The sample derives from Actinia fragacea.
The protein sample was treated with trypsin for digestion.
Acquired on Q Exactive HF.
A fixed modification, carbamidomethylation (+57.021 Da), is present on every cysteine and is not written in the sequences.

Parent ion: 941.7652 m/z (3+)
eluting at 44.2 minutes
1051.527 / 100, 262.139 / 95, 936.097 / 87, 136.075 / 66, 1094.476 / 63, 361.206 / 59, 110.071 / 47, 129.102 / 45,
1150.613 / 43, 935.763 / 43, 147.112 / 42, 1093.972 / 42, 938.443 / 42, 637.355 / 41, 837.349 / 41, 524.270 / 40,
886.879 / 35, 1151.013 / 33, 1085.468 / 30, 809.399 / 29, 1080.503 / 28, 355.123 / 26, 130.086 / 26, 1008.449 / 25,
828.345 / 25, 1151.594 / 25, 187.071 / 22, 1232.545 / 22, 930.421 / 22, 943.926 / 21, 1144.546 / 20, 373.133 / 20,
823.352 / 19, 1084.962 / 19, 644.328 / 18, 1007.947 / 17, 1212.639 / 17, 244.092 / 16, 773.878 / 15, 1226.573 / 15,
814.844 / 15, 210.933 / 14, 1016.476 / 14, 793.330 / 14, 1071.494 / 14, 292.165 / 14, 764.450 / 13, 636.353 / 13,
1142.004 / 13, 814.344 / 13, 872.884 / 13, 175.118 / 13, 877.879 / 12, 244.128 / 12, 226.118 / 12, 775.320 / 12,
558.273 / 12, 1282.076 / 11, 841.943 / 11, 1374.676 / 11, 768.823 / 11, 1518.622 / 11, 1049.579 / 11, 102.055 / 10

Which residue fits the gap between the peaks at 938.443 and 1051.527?
That is a gap of 113.084, so it matches leucine or isoleucine (L/I) (residue mass 113.084).

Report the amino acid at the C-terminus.
Lysine, symbol K.

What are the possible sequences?
#1 EGGEYKEEENLGNSHVIEGDIYVDK | 90%

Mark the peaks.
{"102.055": "a(1)", "110.071": "immonium H", "129.102": "y(1)-H2O", "130.086": "y(1)-NH3", "136.075": "immonium Y", "147.112": "y(1)", "187.071": "b(2)", "244.092": "b(3)", "244.128": "y(2)-H2O", "262.139": "y(2)", "292.165": "YK internal", "355.123": "b(4)-H2O", "361.206": "y(3)", "373.133": "b(4)", "524.270": "y(4)", "637.355": "y(5)", "644.328": "y(11)++", "768.823": "b(14)++", "775.320": "b(7)-H2O", "793.330": "b(7)", "809.399": "y(7)", "828.345": "b(15)-H2O++", "837.349": "b(15)++", "877.879": "b(16)-H2O++", "886.879": "b(16)++", "935.763": "prec-H2O+++", "936.097": "prec-NH3+++", "938.443": "y(8)", "1007.947": "b(18)++", "1008.449": "b(18)++ iso1", "1051.527": "y(9)", "1071.494": "y(19)-H2O++", "1080.503": "y(19)++", "1084.962": "b(20)-H2O++", "1085.468": "b(20)-NH3++", "1093.972": "b(20)++", "1094.476": "b(20)++ iso1", "1142.004": "b(21)-NH3++", "1144.546": "y(20)++", "1282.076": "y(22)-NH3++", "1374.676": "y(12)", "1518.622": "b(14)-H2O"}

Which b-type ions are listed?
b2, b3, b4, b7, b14, b15, b16, b18 and b20.

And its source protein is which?
Metalloendopeptidase (LOC116290533, A0A6P8HLG2, Actinia tenebrosa), residues 91 to 115.

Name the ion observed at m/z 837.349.
mz=837.349; ion=b(15)++; description=the first 15 residues (EGGEYKEEENLGNSH), charge 2+

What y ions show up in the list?
y1, y2, y3, y4, y5, y7, y8, y9, y11, y12, y19 and y20.